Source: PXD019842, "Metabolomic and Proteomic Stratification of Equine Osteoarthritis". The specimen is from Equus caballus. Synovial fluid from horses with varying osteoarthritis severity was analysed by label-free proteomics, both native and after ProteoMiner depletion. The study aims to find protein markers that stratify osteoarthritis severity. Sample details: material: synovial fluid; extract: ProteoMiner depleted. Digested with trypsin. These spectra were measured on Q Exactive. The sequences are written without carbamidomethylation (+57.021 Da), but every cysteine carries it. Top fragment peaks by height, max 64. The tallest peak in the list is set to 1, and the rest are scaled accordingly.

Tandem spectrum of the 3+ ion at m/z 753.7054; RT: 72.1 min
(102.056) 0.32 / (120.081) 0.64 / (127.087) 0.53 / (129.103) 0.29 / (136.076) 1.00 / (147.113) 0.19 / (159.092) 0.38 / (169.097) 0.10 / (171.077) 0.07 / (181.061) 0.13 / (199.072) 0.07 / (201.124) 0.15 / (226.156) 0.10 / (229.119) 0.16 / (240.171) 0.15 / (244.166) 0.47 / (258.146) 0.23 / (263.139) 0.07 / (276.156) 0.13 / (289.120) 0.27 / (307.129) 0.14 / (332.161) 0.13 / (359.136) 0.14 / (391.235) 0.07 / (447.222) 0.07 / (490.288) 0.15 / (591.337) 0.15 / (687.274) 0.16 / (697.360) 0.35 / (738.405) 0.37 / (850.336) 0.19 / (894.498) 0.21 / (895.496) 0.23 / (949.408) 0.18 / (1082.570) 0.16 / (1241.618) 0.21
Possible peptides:
1. WGDAGAEYVVESTGVFTTLEK: 99%
PTMs: none; Chemical formula: C102H151N23O35; Calculated monoisotopic mass: 2258.0743 Da; Mass error: +8.9 ppm; Cleavages seen: 11 of 20; Observed mass: 2258.094 Da; Residues whose order the peaks leave open: W1-D3, A4-E7, V10-E11, S12-T13, G14-V15, T18-L19
Peak labels: 102.056 [imm E] | 120.081 [imm F] | 129.103 [y1-H2O] | 136.076 [imm Y] | 147.113 [y1] | 159.092 [imm W] | 201.124 [internal VE-CO] | 229.119 [internal VE] | 258.146 [y2-H2O] | 263.139 [internal YV] | 276.156 [y2] | 359.136 [b3] | 490.288 [y4] | 591.337 [y5] | 687.274 [b7] | 738.405 [y6] | 850.336 [b8] | 894.498 [y8] | 895.496 [y8 iso1] | 949.408 [b9] | 1082.570 [y10]